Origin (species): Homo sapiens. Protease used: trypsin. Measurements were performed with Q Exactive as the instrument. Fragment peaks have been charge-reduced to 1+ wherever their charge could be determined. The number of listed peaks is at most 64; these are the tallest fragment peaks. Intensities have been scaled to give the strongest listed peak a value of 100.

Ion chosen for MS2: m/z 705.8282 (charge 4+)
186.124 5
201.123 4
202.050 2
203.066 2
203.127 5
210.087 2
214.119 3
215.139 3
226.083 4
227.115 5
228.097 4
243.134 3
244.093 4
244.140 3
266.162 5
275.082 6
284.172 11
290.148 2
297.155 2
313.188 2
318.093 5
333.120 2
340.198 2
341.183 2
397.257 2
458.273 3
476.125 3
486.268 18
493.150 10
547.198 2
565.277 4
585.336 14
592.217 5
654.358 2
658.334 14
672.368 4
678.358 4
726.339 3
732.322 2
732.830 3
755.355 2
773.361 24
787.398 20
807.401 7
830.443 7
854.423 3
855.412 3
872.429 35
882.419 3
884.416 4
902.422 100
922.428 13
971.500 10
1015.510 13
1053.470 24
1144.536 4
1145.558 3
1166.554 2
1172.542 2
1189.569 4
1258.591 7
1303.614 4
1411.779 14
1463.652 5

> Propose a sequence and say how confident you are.
1) SRLEVSDDLENVC(cam)NW(diox)VVDTC(cam)LHK - 0.90

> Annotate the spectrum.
{"186.124": "int(NV-CO)", "203.066": "int(SD)", "214.119": "int(NV)", "215.139": "int(LE-CO)", "226.083": "int(EN-H2O)", "227.115": "b2-NH3", "243.134": "int(LE)", "244.093": "int(EN)", "244.140": "b2", "266.162": "y2-H2O", "275.082": "int(C(cam)N)", "284.172": "y2", "318.093": "int(SDD)", "333.120": "int(NW(diox))", "340.198": "b3-NH3", "397.257": "y3", "458.273": "a4", "486.268": "b4", "493.150": "int(C(cam)NW(diox))", "585.336": "b5", "592.217": "int(VC(cam)NW(diox))", "654.358": "b6-H2O", "658.334": "y5", "672.368": "b6", "732.322": "y11^2", "732.830": "y11^2 M+1", "755.355": "y6-H2O", "773.361": "y6", "787.398": "b7", "854.423": "y7-H2O", "855.412": "y7-NH3", "872.429": "y7", "884.416": "b8-H2O", "902.422": "b8", "971.500": "y8", "1015.510": "b9", "1172.542": "y9-NH3", "1189.569": "y9", "1258.591": "b11", "1303.614": "y10", "1463.652": "y11"}